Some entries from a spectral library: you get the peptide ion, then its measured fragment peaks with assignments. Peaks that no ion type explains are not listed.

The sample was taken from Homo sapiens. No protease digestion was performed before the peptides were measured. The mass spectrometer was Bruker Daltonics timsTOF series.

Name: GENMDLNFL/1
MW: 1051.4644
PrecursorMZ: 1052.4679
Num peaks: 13
375.200 21 y3-H2O
474.195 43 int NMDL
490.225 28 int DLNF
530.163 20 b5-NH3
547.175 57 b5
642.249 60 b6-H2O
660.259 100 b6
735.324 28 y6-NH3
757.275 56 b7-NH3
774.302 51 b7
904.343 51 b8-NH3
921.373 66 b8
1034.427 20 p-H2O
Confidence in the match: almost certain, 99%

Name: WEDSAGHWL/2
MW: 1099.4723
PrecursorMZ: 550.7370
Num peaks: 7
542.225 9 p-NH3²⁺
583.292 18 y5
670.326 18 y6
755.302 10 a7
783.297 19 b7
785.348 100 y7
914.394 45 y8
Confidence in the match: almost certain, 99%

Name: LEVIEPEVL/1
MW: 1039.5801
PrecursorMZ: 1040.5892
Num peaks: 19
227.098 6 int EP
243.129 6 b2
326.165 16 int PEV
342.198 23 b3
427.287 9 a4
439.250 9 y4-H2O
455.280 20 b4
457.261 100 y4
471.242 29 int EVIE
556.326 9 a5
566.322 5 b5-H2O
568.293 21 y5-H2O
584.328 39 b5
586.304 18 y5
681.374 14 b6
699.373 12 y6
780.445 4 y7-H2O
810.419 12 b7
909.488 27 b8
Confidence in the match: almost certain, 99%

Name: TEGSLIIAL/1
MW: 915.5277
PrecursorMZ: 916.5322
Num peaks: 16
288.111 6 b3
357.137 19 b4-H2O
375.146 15 b4
387.182 10 int EGSL
460.237 20 a5
470.219 60 b5-H2O
488.230 60 b5
573.321 35 a6
583.301 100 b6-H2O
601.314 95 b6
686.399 12 a7
696.387 29 b7-H2O
714.398 32 b7
757.440 8 a8
767.423 17 b8-H2O
785.431 17 b8
Confidence in the match: almost certain, 98%

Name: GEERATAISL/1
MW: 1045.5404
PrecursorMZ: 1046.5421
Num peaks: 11
472.212 23 b4
627.269 11 b6-NH3
644.283 13 b6
698.312 25 b7-NH3
731.442 27 y7
800.430 5 a8
811.379 21 b8-NH3
828.399 16 b8
860.478 100 y8
898.410 17 b9-NH3
1028.524 32 p-H2O
Confidence in the match: almost certain, 99%